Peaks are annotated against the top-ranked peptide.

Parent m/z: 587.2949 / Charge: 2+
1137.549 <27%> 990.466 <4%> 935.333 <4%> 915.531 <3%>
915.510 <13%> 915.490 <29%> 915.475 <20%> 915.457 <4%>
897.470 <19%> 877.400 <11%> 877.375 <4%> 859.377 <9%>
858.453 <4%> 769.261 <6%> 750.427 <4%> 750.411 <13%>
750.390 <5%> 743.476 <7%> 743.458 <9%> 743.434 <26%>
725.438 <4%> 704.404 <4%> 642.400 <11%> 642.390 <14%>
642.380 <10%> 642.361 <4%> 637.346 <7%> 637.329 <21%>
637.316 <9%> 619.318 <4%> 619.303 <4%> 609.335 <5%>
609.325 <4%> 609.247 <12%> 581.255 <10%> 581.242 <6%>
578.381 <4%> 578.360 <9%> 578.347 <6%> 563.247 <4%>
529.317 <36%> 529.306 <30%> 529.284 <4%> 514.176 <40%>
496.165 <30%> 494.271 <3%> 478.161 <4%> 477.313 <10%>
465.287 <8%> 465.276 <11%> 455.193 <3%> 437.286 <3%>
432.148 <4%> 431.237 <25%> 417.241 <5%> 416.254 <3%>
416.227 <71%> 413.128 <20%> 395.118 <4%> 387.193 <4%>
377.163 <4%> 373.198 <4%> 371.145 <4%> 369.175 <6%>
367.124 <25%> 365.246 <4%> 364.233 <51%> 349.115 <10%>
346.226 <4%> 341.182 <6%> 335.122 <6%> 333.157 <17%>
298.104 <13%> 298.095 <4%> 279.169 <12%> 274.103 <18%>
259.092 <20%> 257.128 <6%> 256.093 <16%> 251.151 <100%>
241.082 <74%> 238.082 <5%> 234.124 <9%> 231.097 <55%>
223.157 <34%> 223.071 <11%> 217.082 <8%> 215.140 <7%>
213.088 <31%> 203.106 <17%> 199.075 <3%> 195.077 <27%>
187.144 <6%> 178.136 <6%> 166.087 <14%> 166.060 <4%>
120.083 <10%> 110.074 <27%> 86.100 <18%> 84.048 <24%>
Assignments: 166.09: y1, 279.17: y2, 416.23: y3, 529.32: y4, 642.40: y5, 743.43: y6, 915.49: y8, 259.09: b2, 725.44: y6-H2O, 897.47: y8-H2O, 241.08: b2-H2O, 298.10: b3-H2O, 413.13: b4-H2O, 514.18: b5-H2O, 877.40: b8-H2O, 231.10: a2, 256.09: internal GDT-H2O, 274.10: internal GDT, 364.23: internal LLH, 110.07: H immonium, 120.08: F immonium
Peptide: EEGDTLLHLF
Conf.: high, 99%
Modified residues: none | Precursor mass error: +3.3 ppm | Bonds covered: 7 of 9 | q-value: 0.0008 | Protein: NF-kappa-B inhibitor delta (NFKBID, Q8NI38) | Residues: 47-56 | Protein's organism: Homo sapiens | Stretches of unproven order: G3-D4

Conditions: The sample comes from Homo sapiens. Sample details: strain: LCL 721.220; material: B-lymphoblast cell line; genotype: HLA-B*44:02 with tapasin; extract: MHC class I immunoaffinity purified peptides, acid eluted; fraction: 8. No protease was added before measurement. Instrument = TripleTOF 5600.